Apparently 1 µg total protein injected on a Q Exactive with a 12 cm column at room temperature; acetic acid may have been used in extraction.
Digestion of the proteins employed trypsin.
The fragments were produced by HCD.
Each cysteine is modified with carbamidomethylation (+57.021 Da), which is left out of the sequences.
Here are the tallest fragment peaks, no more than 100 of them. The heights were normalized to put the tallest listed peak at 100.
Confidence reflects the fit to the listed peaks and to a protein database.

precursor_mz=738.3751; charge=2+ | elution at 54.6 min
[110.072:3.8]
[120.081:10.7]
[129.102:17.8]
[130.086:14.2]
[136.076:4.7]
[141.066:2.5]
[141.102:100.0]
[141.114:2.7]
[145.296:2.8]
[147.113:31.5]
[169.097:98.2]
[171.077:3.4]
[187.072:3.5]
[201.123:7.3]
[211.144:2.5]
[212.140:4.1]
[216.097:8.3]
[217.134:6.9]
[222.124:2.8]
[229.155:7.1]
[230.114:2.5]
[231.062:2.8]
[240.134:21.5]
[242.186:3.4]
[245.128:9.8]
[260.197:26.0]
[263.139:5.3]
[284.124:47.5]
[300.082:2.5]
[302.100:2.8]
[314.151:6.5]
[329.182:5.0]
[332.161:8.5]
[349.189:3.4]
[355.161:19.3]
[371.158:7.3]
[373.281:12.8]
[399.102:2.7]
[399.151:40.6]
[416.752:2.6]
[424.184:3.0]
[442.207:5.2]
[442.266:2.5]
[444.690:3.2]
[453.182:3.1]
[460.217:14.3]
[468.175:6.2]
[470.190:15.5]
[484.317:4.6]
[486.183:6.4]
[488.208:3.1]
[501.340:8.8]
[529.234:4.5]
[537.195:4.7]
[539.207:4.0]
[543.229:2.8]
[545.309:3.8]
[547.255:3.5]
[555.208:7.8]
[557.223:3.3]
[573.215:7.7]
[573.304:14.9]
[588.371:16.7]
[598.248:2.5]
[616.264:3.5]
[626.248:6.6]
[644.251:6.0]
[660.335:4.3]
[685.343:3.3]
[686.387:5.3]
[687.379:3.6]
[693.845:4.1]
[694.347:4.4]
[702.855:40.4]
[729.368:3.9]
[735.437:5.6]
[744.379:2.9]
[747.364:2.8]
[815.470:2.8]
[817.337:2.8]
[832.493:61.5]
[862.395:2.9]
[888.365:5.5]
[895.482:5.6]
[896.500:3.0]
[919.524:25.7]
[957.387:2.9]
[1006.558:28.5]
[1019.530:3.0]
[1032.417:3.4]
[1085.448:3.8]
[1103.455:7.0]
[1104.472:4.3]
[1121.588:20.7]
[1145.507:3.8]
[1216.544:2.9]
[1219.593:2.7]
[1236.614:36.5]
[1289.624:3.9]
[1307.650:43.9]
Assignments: 147.113 (y1+ +K), 260.197 (y2+ +L), 373.281 (y3+ +I), 501.340 (y4+ +Q), 588.371 (y5+ +S), 735.437 (y6+ +F), 832.493 (y7+ +P), 416.752 (y7++), 919.524 (y8+ +S), 1006.558 (y9+ +S), 1121.588 (y10+ +D), 1236.614 (y11+ +D), 1307.650 (y12+ +A), 702.855 (y13++ +P), 169.097 (b2+ +AP), 240.134 (b3+ +A), 355.161 (b4+ +D), 470.190 (b5+ +D), 557.223 (b6+ +S), 644.251 (b7+ +S), 1103.455 (b11+), 1216.544 (b12+ +I), 129.102 (y1-H2O+), 130.086 (y1-NH3+), 242.186 (y2-H2O+), 484.317 (y4-NH3+), 815.470 (y7-NH3+), 1219.593 (y11-NH3+), 693.845 (y13-H2O++), 694.347 (y13-NH3++), 222.124 (b3-H2O+), 539.207 (b6-H2O+), 626.248 (b7-H2O+), 957.387 (b10-H2O+), 1085.448 (b11-H2O+), 141.102 (a2+), 212.140 (a3+), 729.368 (p-H2O++), 187.072 (internal AD), 216.097 (internal SQ), 217.134 (internal PF-CO), 231.062 (internal DD), 245.128 (internal PF), 284.124 (internal PAD), 302.100 (internal ADD), 314.151 (internal SPF-H2O), 329.182 (internal SQI), 332.161 (internal SPF), 399.151 (internal PADD), 442.266 (internal SQIL), 460.217 (internal PFSQ), 486.183 (internal PADDS), 573.215 (internal PADDSS), 573.304 (internal PFSQI), 686.387 (internal PFSQIL), 120.081 (F immonium)
Hits: {"APADDSSPFSQILK": "very strong"}
Calculated mass: 1474.7304 Da | Error: +3.6 ppm | Share of listed intensity explained: 84% | Backbone bonds with an ion: 13 of 13 | Residues the ladder does not order: none